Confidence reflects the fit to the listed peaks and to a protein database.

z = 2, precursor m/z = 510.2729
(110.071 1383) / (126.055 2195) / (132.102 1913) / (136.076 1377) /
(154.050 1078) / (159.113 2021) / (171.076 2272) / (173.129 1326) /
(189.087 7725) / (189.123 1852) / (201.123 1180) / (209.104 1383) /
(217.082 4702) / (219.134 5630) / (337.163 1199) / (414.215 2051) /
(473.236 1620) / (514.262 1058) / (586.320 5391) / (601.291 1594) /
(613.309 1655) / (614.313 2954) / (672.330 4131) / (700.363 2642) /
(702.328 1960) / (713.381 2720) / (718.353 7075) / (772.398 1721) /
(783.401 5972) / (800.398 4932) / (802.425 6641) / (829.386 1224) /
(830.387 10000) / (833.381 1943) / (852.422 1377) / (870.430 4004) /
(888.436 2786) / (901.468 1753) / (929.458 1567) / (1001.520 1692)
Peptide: KESGAINTSL
Estimated confidence: 0.99
Intensity explained: 26%; Source protein: Kinesin-like protein KIF22 (KIF22, Q14807); Taxon: Homo sapiens; Measured neutral mass: 1018.531 Da
Fragment assignments: y1 +L (132.102); y2 +S (219.134); b5 (473.236); b6 +I (586.320); b7 +N (700.363); b9 +TS (888.436); y2-H2O (201.123); b8-H2O (783.401); b9-H2O (870.430)

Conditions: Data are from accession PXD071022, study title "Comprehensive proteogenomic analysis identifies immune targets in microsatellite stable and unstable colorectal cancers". The biological material was derived from Homo sapiens. Sample conditions: material: primary tumor tissue (large intestine); clinical group: colorectal adenocarcinoma; extract: HLA class I peptides (W6/32 immunoprecipitation). The peptides under study were measured in the absence of a protease digestion step. Instrument: Orbitrap Ascend.